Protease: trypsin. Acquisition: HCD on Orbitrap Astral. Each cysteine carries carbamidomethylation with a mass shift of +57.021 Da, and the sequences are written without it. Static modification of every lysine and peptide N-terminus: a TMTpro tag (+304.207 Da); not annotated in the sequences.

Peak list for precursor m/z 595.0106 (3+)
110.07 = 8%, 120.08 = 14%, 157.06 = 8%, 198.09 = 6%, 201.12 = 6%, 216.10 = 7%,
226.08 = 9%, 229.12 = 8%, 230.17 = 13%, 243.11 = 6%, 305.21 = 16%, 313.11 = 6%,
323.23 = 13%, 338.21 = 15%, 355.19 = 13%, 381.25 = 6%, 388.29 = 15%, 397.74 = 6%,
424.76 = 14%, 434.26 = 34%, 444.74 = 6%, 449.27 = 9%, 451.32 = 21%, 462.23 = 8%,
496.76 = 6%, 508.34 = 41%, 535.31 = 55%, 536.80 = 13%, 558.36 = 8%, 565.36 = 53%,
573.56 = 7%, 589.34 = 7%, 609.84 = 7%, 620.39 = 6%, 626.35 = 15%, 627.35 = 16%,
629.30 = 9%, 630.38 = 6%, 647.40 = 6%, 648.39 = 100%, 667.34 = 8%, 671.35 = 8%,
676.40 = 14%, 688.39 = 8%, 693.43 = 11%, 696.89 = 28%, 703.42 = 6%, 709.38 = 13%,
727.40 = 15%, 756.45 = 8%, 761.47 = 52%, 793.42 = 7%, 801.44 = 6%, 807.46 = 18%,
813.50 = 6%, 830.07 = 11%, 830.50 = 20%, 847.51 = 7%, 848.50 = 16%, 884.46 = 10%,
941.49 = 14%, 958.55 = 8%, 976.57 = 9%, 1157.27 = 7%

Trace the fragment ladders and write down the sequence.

The precursor ion at m/z 595.0106 carries charge 3+, so its neutral mass is 1782.010 Da.

y series | from C-terminus | start H2O + H+ (19.018):
y1 451.32: +432.30 = K(+304.21)
y2 508.34: +57.02 = G
y3 565.36: +57.02 = G
y5 807.46: +242.10 = a gap, perhaps N + Q
Gap between the last y ion and the whole peptide (MH+): 975.56 = a stretch of undetermined residues

The b series is read from the N-terminus and starts from a proton (1.007):
b1 434.26: +433.25 = E with the terminal +304.21
b2 535.31: +101.05 = T
b3 648.39: +113.08 = L/I
b4 761.47: +113.08 = L/I
b5 848.50: +87.03 = S
b6 976.57: +128.07 = Q

From these steps alone: ETLLSQ[242.10 Da]GGK. Any L could be I.

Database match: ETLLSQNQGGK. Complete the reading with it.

242.10 = NQ (calculated 242.102)
Its calculated mass is 1782.013 Da, and the precursor gives 1782.010.

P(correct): 99%
Assigned peaks:
648.39 → b3
535.31 → b2
565.36 → y3
761.47 → b4
508.34 → y2
434.26 → b1
451.32 → y1
830.50 → b5-18
807.46 → y5
305.21 → tag ion
848.50 → b5
676.40 → y4-17
976.57 → b6
958.55 → b6-18
216.10 → internal SQ
589.34 → prec-17(3+)
201.12 → internal LS
620.39 → a3
243.11 → internal QN
630.38 → b3-18
198.09 → internal SQ-18